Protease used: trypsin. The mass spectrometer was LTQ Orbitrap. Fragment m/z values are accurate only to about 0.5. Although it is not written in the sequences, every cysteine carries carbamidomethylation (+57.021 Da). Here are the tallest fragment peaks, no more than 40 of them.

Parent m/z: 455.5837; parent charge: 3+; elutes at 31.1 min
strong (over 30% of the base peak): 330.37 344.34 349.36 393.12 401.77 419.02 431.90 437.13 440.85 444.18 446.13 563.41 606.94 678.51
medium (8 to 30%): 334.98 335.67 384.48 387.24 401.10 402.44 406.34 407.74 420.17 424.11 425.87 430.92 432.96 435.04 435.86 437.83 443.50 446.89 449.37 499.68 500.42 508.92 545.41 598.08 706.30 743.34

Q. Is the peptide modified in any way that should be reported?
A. Yes, a heavy SILAC label on K1 and a heavy SILAC label on K11.

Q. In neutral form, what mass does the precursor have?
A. Taking the proton mass 1.00728 off the m/z and then multiplying by 3 gives 1363.729 Da.

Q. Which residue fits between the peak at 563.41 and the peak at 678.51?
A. Here the gap is 115.10, a match for aspartate (D) with its residue mass of 115.03.

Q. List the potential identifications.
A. K[+6.0201]HDNWDLTPVK[+6.0201]
Probability correct: 0.98
Not ruled out: none

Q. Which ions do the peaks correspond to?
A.
344.34	b5 2+
349.36	y3
387.24	b3
401.77	b6 2+
508.92	b8 2+
563.41	y5
606.94	b10 2+
678.51	y6

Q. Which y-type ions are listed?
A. y3, y5 and y6.

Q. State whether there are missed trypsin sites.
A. None.